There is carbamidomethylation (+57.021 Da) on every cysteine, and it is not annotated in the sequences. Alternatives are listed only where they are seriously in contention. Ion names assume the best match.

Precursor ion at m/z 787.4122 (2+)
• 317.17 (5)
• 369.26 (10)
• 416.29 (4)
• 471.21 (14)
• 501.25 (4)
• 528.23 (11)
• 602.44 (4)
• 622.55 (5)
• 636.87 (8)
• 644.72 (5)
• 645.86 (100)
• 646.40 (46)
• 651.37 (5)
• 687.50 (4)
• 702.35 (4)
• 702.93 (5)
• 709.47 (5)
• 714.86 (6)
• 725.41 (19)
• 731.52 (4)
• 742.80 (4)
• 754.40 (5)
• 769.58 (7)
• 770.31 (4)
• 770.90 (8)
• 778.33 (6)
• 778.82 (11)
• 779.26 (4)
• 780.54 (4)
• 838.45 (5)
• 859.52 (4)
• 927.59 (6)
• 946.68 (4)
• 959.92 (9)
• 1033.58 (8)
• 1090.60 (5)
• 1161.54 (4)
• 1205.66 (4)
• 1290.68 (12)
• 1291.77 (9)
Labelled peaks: 501.25 y5, 602.44 y6 +T, 731.52 y7 +E, 859.52 y8 +Q, 946.68 y9 +S, 1033.58 y10 +S, 1290.68 y12 +PC, 645.86 y12²⁺, 702.35 y13²⁺ +L, 636.87 y12-H2O²⁺, 1291.77 y12+i
Proposed sequence: LGLPCSSQETAAVLK [0.99]
Modified residues: only the fixed ones | Monoisotopic mass: 1572.8181 Da | Precursor error: -5.3 ppm | Matched intensity: 41% | Protein: EF-hand domain-containing protein (AB1Y20_017357, A0AB34JK93)

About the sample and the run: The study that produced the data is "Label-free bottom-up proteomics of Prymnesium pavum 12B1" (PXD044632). Sample source (organism): Prymnesium parvum. Sample details: strain: 12B1; material: lyophilized cell pellet; extract: tryptic peptides (urea/SDS lysate). The proteins had been digested by trypsin. MS instrument: Orbitrap Fusion | fragmentation: CID. Fragments were measured at unit resolution, so match them within 0.5 m/z.